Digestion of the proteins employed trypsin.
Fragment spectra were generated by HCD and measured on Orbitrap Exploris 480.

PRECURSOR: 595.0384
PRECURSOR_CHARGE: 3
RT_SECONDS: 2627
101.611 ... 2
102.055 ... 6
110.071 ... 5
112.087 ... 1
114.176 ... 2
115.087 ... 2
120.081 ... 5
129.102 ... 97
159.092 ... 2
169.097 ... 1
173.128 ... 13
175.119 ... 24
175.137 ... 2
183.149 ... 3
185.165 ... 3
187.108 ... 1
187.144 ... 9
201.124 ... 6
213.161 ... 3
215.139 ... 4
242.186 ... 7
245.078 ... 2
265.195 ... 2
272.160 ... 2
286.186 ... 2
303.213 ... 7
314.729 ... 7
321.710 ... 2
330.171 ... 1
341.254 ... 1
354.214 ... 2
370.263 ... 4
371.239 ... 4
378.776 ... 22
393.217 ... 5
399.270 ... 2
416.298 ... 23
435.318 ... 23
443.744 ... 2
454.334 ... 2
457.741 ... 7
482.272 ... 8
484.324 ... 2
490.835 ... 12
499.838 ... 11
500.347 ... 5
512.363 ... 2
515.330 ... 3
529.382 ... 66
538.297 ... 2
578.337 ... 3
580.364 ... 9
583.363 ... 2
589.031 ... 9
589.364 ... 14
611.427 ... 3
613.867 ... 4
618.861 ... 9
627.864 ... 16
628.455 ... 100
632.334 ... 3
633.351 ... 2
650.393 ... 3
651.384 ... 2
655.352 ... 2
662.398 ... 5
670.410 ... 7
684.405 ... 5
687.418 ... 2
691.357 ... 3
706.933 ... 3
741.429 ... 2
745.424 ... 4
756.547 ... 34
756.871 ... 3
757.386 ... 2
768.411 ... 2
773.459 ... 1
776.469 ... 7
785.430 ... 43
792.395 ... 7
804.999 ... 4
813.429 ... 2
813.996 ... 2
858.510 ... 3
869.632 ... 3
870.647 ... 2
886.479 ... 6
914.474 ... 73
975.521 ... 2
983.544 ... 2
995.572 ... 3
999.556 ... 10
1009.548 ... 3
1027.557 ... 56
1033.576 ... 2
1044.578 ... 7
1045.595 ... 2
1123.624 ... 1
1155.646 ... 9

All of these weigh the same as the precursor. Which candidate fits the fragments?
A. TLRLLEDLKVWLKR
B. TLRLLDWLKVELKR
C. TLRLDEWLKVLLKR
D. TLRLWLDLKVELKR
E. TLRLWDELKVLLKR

Answer: E
The b and y ions that match come to 10 for A, 10 for B, 24 for C, 11 for D and 27 for E.

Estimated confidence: very strong
Ions assigned: 102.055 immonium E | 112.087 immonium R-NH3 | 159.092 immonium W | 175.119 y1 | 185.165 VL-CO internal | 187.144 a2 | 213.161 VL internal | 215.139 b2 | 242.186 LK internal | 245.078 DE internal | 265.195 y4²⁺ | 286.186 y2-NH3 | 303.213 y2 | 314.729 y5²⁺ | 341.254 LKV internal | 354.214 b3-NH3 | 370.263 y6-NH3²⁺ | 371.239 b3 | 378.776 y6²⁺ | 393.217 b6²⁺ | 399.270 y3-NH3 | 416.298 y3 | 435.318 y7²⁺ | 457.741 b7²⁺ | 484.324 b4 | 490.835 y8-H2O²⁺ | 499.838 y8²⁺ | 529.382 y4 | 589.031 parent-H2O³⁺ | 589.364 parent-NH3³⁺ | 611.427 y5-NH3 | 618.861 b10-H2O²⁺ | 627.864 b10²⁺ | 628.455 y5 | 650.393 y10²⁺ | 670.410 b5 | 684.405 b11²⁺ | 706.933 y11²⁺ | 756.547 y6 | 768.411 b6-NH3 | 776.469 y12-NH3²⁺ | 785.430 b6 | 804.999 b13²⁺ | 869.632 y7 | 886.479 a7 | 914.474 b7 | 999.556 a8 | 1009.548 b8-H2O | 1027.557 b8 | 1155.646 b9